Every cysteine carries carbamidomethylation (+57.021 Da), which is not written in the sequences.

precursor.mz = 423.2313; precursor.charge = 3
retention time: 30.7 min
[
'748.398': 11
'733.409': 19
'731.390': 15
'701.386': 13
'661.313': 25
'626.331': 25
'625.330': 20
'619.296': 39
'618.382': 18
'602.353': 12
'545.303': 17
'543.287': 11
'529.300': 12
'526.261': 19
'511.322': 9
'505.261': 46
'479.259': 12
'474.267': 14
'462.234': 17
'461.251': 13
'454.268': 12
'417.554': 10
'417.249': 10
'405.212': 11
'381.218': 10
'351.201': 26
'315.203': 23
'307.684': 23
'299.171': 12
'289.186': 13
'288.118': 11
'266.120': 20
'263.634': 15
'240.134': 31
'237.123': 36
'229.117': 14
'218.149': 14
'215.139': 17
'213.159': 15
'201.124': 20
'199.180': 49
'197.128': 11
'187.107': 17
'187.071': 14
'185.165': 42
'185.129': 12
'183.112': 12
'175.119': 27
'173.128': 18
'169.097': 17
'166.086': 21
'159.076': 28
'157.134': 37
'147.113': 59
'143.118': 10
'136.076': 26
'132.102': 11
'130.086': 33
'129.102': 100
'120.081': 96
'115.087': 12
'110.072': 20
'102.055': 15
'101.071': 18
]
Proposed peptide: KREEVFQGFK (0.99)
Modifications: none; Molecular formula: C58H90N16O16; Calculated mass: 1266.6721 Da; Precursor mass error: -0.0 ppm; Share of listed intensity explained: 37%; Cleavages seen: 5 of 9; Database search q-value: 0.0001; Protein: ATP-dependent RNA helicase p47 (GL50803_0016376, A0A644F7Y3); Observed mass: 1266.672 Da
Fragment matches: 129.102: y1-H2O, 120.081: immonium F, 147.113: y1, 130.086: y1-NH3, 240.134: y4 2+, 351.201: y3, 626.331: y5, 625.330: b5-NH3, 526.261: b4-NH3, 101.071: immonium Q, 462.234: y4-NH3, 263.634: b4-NH3 2+, 102.055: immonium E, 461.251: y4-H2O, 479.259: y4, 543.287: b4, 417.554: parent-NH3 3+

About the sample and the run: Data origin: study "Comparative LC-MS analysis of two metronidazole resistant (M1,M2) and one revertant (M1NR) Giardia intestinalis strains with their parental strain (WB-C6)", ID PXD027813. Sample source (organism): Giardia lamblia ATCC 50803. Experimental condition: material: trophozoite cells; medium: TYI-S-33; strain: WB-C6; genotype: parental, metronidazole sensitive. Proteins were digested with trypsin. How were the spectra acquired? On Q Exactive Plus, using HCD.